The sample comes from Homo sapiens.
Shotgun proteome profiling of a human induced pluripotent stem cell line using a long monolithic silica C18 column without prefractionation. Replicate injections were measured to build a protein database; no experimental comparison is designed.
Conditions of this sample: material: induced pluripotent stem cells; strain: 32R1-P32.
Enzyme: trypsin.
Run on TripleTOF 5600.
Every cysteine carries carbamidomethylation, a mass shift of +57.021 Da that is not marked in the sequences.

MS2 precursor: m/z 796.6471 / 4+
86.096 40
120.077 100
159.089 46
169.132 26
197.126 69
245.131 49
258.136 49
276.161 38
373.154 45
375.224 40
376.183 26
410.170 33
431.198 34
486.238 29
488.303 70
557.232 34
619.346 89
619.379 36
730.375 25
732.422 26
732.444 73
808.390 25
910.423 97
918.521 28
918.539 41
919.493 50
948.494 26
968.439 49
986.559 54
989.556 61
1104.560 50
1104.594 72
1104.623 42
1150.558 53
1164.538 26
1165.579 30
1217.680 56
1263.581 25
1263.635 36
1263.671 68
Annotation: y3 at 375.22 | y4 at 488.30 | y5 at 619.35 | y6 at 732.42 | y7 at 918.52 | y8 at 989.56 | y9 at 1104.56 | y10 at 1217.68 | b2 at 197.13 | b9 at 948.49 | b11 at 1150.56 | b12 at 1263.64 | b18^2 at 910.42 | b16-H2O^2 at 808.39 | a2 at 169.13 | LM internal at 245.13 | DAW internal at 373.15 | LDAW internal at 486.24 | immonium L/I at 86.10 | immonium W at 159.09
Plausible peptides:
1. VPVSEGLEHSDLPDGTGEFLDAWLMLVEK, probable, 90%
Mods: none
Elemental formula: C143H219N33O47S
Theoretical neutral mass: 3182.5482 Da
Mass error: +3.5 ppm
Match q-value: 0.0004
From protein: E3 ubiquitin-protein ligase HUWE1 (HUWE1, Q7Z6Z7)
Protein positions: 1180-1208